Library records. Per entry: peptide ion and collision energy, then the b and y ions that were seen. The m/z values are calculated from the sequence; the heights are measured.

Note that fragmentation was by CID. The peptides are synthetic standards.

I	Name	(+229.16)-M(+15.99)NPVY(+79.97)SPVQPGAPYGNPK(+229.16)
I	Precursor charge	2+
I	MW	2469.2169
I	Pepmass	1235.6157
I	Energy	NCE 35
|m/z (Th)|norm. int.|annotation|
|:-:|:-:|:-:|
|376.276|10|y1|
|377.206|10|b1|
|473.328|200|y2|
|491.249|60|b2|
|587.371|20|y3|
|644.393|70|y4|
|687.370|40|b4|
|807.456|10|y5|
|904.509|470|y6|
|930.399|140|b5|
|975.546|70|y7|
|990.495|20|y16++|
|1017.431|100|b6|
|1032.568|70|y8|
|1114.484|10|b7|
|1129.620|1000|y9|
|1213.553|190|b8|
|1257.679|100|y10|
|1341.611|530|b9|
|1356.747|20|y11|
|1453.800|210|y12|
|1495.685|30|b11|
|1540.832|160|y13|
|1566.723|190|b12|
|1783.862|30|y14|
|1826.839|30|b14|
|1883.860|10|b15|
|1979.983|60|y16|
|1997.903|80|b16|

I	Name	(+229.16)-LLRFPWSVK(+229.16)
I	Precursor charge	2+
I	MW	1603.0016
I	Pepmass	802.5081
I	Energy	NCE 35
|m/z (Th)|norm. int.|annotation|
|:-:|:-:|:-:|
|343.254|280|b1|
|374.731|40|y4++|
|376.276|820|y1|
|423.258|20|y5++|
|428.784|30|b5++|
|456.338|230|b2|
|475.344|260|y2|
|496.792|30|y6++|
|521.824|20|b6++|
|562.376|350|y3|
|565.340|140|b7++|
|574.843|100|y7++|
|612.439|520|b3|
|614.874|100|b8++|
|631.385|130|y8++|
|748.456|280|y4|
|759.508|360|b4|
|845.508|1000|y5|
|856.561|20|b5|
|992.577|650|y6|
|1042.640|150|b6|
|1129.672|180|b7|
|1148.678|120|y7|
|1228.740|390|b8|
|1261.762|130|y8|

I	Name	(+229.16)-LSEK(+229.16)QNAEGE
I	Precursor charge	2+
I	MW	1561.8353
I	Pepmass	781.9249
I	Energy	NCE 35
|m/z (Th)|norm. int.|annotation|
|:-:|:-:|:-:|
|343.254|70|b1|
|430.286|20|b2|
|522.826|70|b5++|
|559.329|90|b3|
|579.848|340|b6++|
|615.366|190|b7++|
|679.888|1000|b8++|
|708.398|250|b9++|
|916.587|50|b4|
|1004.521|130|y7|
|1044.645|40|b5|
|1133.564|40|y8|
|1158.688|10|b6|
|1220.596|180|y9|
|1229.725|10|b7|

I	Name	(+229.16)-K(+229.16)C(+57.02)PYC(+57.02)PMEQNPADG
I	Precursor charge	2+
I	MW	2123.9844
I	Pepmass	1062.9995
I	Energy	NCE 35
|m/z (Th)|norm. int.|annotation|
|:-:|:-:|:-:|
|359.156|20|y4|
|587.428|60|b1|
|601.258|10|y6|
|698.353|40|b7++|
|747.459|40|b2|
|762.874|150|b8++|
|826.904|220|b9++|
|861.341|30|y8|
|883.925|870|b10++|
|932.451|40|b11++|
|958.393|90|y9|
|967.970|140|b12++|
|1007.575|100|b4|
|1025.484|1000|b13++|
|1118.424|20|y10|
|1167.605|110|b5|
|1378.540|30|y12|
|1395.699|50|b7|
|1524.741|60|b8|
|1538.571|20|y13|
|1652.800|60|b9|
|1766.843|70|b10|